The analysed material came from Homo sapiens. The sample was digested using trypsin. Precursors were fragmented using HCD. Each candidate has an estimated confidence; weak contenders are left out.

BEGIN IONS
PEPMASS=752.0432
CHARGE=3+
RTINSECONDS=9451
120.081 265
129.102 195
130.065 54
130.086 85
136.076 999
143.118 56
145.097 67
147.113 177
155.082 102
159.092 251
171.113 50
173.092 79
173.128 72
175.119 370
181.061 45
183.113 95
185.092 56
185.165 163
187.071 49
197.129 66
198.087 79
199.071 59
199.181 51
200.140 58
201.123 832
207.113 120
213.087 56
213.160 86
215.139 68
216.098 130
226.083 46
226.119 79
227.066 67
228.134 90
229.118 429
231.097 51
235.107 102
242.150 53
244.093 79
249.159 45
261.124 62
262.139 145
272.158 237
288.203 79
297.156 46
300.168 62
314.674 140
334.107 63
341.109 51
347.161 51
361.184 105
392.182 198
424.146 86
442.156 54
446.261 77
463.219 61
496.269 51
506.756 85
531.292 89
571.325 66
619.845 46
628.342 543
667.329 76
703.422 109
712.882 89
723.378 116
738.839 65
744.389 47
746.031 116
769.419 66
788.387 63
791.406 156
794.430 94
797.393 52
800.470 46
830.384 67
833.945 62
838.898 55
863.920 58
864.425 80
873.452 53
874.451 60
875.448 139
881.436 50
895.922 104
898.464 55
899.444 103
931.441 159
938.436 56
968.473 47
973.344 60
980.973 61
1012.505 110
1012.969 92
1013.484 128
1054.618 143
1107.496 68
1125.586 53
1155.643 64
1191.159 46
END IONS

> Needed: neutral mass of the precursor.
By the relation M = (m/z − 1.00728) × 3, M is 2253.108 Da.

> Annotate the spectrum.
| m/z | ion |
|---|---|
| 147.113 | y1 +K |
| 262.139 | y2 +D |
| 446.261 | y4 +AI |
| 875.448 | y8 |
| 1012.505 | y9 +H |
| 506.756 | y9++ |
| 1125.586 | y10 +L |
| 619.845 | y11++ +L |
| 712.882 | y12++ +W |
| 769.419 | y13++ +L |
| 833.945 | y14++ +E |
| 898.464 | y15++ +E |
| 244.093 | b2 +QD |
| 129.102 | y1-H2O |
| 130.086 | y1-NH3 |
| 226.083 | b2-H2O |
| 227.066 | b2-NH3 |
| 341.109 | b3-NH3 |
| 442.156 | b4-NH3 |
| 838.898 | b14-NH3++ |
| 895.922 | b15-H2O++ |
| 931.441 | b16-H2O++ |
| 216.098 | a2 |
| 746.031 | precursor-H2O+++ |
| 159.092 | immonium W |

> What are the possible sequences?
  QDNTEELWLLHSNIDAIDK (prob. 0.90)